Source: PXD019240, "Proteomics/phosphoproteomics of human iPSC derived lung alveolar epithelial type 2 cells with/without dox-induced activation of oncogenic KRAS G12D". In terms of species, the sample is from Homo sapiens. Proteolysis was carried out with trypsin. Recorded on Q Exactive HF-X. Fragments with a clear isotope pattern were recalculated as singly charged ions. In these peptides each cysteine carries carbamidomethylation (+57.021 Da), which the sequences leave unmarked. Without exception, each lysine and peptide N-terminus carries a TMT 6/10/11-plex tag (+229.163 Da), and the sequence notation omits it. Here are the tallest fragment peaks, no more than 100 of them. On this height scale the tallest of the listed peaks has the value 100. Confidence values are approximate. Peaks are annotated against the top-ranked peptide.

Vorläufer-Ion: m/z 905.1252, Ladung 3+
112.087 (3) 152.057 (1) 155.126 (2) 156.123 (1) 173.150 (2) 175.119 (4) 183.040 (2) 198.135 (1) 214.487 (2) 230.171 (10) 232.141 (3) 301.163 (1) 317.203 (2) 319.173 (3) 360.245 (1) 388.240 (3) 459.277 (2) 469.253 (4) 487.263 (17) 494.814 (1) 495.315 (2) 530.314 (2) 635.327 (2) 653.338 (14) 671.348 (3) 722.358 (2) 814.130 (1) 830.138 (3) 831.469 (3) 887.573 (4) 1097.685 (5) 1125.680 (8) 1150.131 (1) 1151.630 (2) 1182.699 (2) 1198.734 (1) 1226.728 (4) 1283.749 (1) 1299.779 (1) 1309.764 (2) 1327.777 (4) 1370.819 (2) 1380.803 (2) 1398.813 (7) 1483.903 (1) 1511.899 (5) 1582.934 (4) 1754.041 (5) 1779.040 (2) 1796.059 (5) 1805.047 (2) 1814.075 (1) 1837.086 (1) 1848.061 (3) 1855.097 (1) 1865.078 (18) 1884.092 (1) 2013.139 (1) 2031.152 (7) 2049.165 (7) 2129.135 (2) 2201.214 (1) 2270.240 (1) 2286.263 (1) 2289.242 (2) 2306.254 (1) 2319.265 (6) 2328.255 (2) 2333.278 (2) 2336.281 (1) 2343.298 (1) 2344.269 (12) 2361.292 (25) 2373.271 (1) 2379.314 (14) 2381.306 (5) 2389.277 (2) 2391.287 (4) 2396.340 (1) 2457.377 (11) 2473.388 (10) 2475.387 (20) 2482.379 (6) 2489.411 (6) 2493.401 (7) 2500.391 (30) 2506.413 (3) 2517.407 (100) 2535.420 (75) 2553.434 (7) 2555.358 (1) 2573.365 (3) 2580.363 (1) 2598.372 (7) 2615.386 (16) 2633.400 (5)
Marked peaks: [(1865.078, "b15-H3PO4"), (487.263, "y5"), (653.338, "y7-H3PO4"), (230.171, "cleaved tag"), (1125.680, "b7"), (1398.813, "b10"), (1097.685, "a7"), (1796.059, "b14"), (1511.899, "b11"), (1582.934, "b12"), (887.573, "b5"), (1327.777, "b9"), (175.119, "y1"), (469.253, "y5-H2O"), (1226.728, "b8"), (232.141, "y2"), (112.087, "Imm-R-NH3"), (388.240, "b2"), (319.173, "y3"), (459.277, "b3"), (317.203, "b1"), (1370.819, "a10"), (1309.764, "b9-H2O"), (1779.040, "b14-NH3"), (1380.803, "b10-H2O"), (2129.135, "b17-H3PO4"), (530.314, "b4"), (495.315, "b6 2+ 13C"), (1198.734, "a8"), (1483.903, "a11"), (494.814, "b6 2+"), (360.245, "a2"), (1299.779, "a9"), (301.163, "y3-H2O")]
Peptide call: SAAAKTHTTALAGRS[+79.9663]PS[+79.9663]PASGR
Certainty: 0.99
Theoretical neutral mass: 2712.3515 Da | Precursor mass error: +0.8 ppm | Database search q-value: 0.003 | Protein match: Serine/arginine repetitive matrix protein 2 (SRRM2, Q9UQ35) | Position in protein: 281-302 | Organism: Homo sapiens | Neutral mass: 2712.354 Da | Residues whose order the peaks leave open: G13-R14, S15-S17, P18-A19